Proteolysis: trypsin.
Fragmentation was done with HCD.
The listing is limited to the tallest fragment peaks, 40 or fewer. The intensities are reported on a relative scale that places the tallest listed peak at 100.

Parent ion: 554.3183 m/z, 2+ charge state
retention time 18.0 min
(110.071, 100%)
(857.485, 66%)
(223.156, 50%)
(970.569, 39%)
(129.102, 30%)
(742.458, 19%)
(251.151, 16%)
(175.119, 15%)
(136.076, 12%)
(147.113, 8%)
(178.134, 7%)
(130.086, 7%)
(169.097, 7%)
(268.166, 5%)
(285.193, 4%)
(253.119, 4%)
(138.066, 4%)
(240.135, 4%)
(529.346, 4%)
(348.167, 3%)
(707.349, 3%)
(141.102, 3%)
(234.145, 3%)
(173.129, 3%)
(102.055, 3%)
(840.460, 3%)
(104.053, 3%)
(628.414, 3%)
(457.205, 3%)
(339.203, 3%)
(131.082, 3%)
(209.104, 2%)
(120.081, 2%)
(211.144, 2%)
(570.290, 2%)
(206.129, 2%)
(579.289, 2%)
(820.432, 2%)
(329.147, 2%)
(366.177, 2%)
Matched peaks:
H immonium: 110.07
y_1: 175.12
a_2: 223.16
b_2: 251.15
DNV internal: 329.15
b_3-H2O: 348.17
b_3: 366.18
DNVQ internal: 457.21
y_4: 529.35
b_5: 579.29
y_5: 628.41
b_6: 707.35
y_6: 742.46
b_7: 820.43
y_7-NH3: 840.46
y_7: 857.49
y_8: 970.57
Best hit: HIDNVQIIR 99%
Formula: C48H82N16O14
Theoretical neutral mass: 1106.6196 Da
Error: +2.2 ppm
Bonds covered: 8 of 8
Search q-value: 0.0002
Observed mass: 1106.622 Da
Specificity: one end was not made by the enzyme
Order not shown by the fragments: none